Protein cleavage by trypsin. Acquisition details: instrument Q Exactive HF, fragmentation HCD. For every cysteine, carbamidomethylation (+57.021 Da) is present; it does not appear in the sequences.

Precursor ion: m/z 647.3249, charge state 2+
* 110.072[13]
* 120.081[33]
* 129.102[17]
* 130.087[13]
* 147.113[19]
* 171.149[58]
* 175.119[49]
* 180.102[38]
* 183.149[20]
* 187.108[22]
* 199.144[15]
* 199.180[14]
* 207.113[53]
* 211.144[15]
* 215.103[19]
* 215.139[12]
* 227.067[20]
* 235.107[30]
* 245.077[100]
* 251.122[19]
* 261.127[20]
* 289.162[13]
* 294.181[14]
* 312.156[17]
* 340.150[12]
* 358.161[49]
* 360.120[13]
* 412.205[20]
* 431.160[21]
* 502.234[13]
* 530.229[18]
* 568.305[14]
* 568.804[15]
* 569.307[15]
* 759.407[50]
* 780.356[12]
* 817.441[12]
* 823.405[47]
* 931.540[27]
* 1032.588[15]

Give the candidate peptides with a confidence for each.
#1 EDLLPDM(ox)AVFK	99%

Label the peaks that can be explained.
imm F at 120.081; y1-H2O at 129.102; y1-NH3 at 130.087; y1 at 147.113; b2-H2O at 227.067; b2 at 245.077; y2 at 294.181; b3-H2O at 340.150; b3 at 358.161; int(PDM(ox)) at 360.120; y7^2 at 412.205; int(PDM(ox)A) at 431.160; int(PDM(ox)AV) at 530.229; y7-CH4SO at 759.407; y7 at 823.405

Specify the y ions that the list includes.
y1, y2 and y7.

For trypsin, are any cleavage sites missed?
No, none.

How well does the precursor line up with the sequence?
Computed m/z 647.3234, giving +2.3 ppm error.

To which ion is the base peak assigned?
The peak at m/z 245.077 belongs to b2, i.e. the first 2 residues (ED), charge 1+.